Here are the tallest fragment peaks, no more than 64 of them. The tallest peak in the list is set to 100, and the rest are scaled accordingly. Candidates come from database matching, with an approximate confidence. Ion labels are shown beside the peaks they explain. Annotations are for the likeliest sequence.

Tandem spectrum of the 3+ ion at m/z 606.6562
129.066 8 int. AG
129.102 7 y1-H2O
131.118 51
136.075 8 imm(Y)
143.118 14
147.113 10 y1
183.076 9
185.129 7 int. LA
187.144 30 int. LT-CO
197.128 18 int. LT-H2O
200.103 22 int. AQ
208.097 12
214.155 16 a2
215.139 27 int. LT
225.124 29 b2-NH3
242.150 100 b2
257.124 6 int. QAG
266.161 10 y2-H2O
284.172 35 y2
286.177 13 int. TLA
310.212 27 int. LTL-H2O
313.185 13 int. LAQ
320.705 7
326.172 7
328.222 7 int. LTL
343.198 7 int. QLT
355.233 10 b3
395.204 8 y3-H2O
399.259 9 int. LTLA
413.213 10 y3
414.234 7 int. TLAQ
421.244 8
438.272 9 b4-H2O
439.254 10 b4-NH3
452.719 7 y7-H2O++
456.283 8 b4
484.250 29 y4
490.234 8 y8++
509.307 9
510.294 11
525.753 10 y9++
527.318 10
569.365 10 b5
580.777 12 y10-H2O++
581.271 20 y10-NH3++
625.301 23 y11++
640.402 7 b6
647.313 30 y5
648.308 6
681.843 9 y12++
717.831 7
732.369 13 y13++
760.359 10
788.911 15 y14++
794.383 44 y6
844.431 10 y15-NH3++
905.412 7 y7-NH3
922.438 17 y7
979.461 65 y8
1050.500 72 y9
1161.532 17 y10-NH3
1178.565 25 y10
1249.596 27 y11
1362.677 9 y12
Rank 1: IQLTLAQAGQFYAEHK, confident, 99%
Monoisotopic mass: 1816.9472 Da
Precursor error: -0.2 ppm
Matched intensity: 85%
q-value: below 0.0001
Taxon: Paracoccus denitrificans
Measured neutral mass: 1816.947 Da
Stretches of unproven order: I1-Q2

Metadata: The origin of the sample is Paracoccus denitrificans SD1. The sample: material: cells. Cleaved with trypsin. Run on Orbitrap Exploris 480, fragmented with HCD.